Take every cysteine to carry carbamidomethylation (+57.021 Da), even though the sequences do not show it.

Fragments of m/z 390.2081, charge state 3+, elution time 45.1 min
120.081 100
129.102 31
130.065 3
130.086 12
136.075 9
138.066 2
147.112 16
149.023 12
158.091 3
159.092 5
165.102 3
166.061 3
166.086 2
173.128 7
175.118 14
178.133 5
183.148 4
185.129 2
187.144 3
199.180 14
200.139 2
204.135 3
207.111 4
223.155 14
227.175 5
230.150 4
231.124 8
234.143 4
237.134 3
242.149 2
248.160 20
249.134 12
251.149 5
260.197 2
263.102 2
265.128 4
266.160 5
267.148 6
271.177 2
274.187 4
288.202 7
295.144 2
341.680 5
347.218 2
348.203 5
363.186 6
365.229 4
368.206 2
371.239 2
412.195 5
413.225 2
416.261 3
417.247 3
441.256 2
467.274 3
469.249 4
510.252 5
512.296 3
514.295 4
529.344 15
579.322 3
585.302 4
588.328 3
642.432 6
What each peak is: Imm-F = 120.08; y1-H2O = 129.10; y1-NH3 = 130.09; y1 = 147.11; y2-H2O = 230.15; internal HV = 237.13; y2 = 248.16; b2-NH3 = 249.13; internal FD = 263.10; b2 = 266.16; internal FF-CO = 267.15; internal FF = 295.14; b3-H2O = 347.22; b3-NH3 = 348.20; y3 = 363.19; b3 = 365.23; y4 = 510.25; b4 = 512.30
Best match: KHVFFFDTK 99%
Modified residues: none
Elemental formula: C58H81N13O13
Precursor mass error: -4.4 ppm
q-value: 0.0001

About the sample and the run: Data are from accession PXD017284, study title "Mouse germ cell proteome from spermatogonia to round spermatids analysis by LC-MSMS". Biological source: Mus musculus. Sample conditions: material: male germ cells; fraction: fraction 5. Protease for the digest: trypsin. Instrument and fragmentation method: Q Exactive HF, HCD.